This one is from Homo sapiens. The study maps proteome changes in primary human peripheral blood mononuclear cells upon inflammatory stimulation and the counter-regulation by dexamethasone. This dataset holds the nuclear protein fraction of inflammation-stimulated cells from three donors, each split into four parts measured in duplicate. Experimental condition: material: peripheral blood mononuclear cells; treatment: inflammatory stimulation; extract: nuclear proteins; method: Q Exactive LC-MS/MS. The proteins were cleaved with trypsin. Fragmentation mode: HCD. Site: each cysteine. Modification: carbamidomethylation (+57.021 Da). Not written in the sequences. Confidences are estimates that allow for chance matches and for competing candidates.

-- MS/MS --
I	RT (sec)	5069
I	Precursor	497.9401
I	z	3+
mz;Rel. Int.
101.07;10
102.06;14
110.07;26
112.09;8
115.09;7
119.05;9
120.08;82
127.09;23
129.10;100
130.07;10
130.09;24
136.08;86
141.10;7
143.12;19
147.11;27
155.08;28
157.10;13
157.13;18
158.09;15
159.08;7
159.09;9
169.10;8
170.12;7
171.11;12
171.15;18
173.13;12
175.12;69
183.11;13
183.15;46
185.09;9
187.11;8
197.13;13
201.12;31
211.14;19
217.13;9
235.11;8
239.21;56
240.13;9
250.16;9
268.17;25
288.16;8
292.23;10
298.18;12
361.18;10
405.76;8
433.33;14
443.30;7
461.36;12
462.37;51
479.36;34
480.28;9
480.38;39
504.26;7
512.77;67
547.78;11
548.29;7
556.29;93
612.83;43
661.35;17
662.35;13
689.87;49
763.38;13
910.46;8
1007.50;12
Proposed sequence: IGPLSPFTNAYRR
P(correct): 0.99
Runners-up: none
Calculated monoisotopic mass: 1490.7994 Da
Error: -0.6 ppm
Intensity explained: 58%
Source protein: Transcription initiation protein SPT3 homolog (SUPT3H, O75486)
Position in protein: 297-309
Taxon: Homo sapiens
Order not fixed by the main ion series: P6-R12
Assignments: Imm-R-NH3 = 112.09; Imm-F = 120.08; int(GP-CO) = 127.09; Imm-Y = 136.08; a2 = 143.12; int(GP) = 155.08; int(SP-CO) = 157.10; y1-NH3 = 158.09; b2 = 171.11; int(LS-CO) = 173.13; y1 = 175.12; int(LS-H2O) = 183.11; int(PL-CO) = 183.15; int(SP) = 185.09; int(LS) = 201.12; int(PL) = 211.14; int(AY) = 235.11; b3-H2O = 250.16; b3 = 268.17; int(PLS) = 298.18; y8-NH3^2 = 504.26; y8^2 = 512.77; y9-NH3^2 = 547.78; y9^2 = 556.29; y10^2 = 612.83; y11^2 = 661.35; y12^2 = 689.87; y6-NH3 = 763.38; y8-NH3 = 1007.50